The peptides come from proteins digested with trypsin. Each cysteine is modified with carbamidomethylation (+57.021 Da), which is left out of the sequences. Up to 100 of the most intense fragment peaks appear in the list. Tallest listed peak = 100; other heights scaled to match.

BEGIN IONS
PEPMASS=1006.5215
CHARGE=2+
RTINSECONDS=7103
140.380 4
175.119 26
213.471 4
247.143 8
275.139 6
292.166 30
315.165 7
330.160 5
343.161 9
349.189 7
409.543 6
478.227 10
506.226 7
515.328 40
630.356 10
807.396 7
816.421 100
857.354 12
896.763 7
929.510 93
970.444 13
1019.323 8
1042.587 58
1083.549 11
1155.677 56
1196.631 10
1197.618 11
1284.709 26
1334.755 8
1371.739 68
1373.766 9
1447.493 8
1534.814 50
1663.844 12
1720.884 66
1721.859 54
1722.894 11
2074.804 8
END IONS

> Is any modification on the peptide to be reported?
No, nothing to report.

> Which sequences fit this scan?
YKGEYSELIIGEDNLIR (0.99)

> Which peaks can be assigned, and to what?
175.119 -> y1+, 515.328 -> y4+, 630.356 -> y5+, 816.421 -> y7+, 929.510 -> y8+, 1042.587 -> y9+, 1155.677 -> y10+, 1284.709 -> y11+, 1371.739 -> y12+, 1534.814 -> y13+, 1663.844 -> y14+, 1720.884 -> y15+, 292.166 -> b2+, 349.189 -> b3+, 478.227 -> b4+, 857.354 -> b7+, 970.444 -> b8+, 1083.549 -> b9+, 1196.631 -> b10+, 275.139 -> b2-NH3+, 315.165 -> internal-KGE, 343.161 -> internal-DNL

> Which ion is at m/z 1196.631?
The annotation at m/z 1196.631 is b10+, which stands for the first 10 residues (YKGEYSELII), charge 1+.

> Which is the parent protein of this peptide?
Acyl-[acyl-carrier-protein]--UDP-N-acetylglucosamine O-acyltransferase (lpxA, O25927, Helicobacter pylori), residues 73 to 89.

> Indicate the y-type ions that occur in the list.
y1, y4, y5, y7, y8, y9, y10, y11, y12, y13, y14 and y15.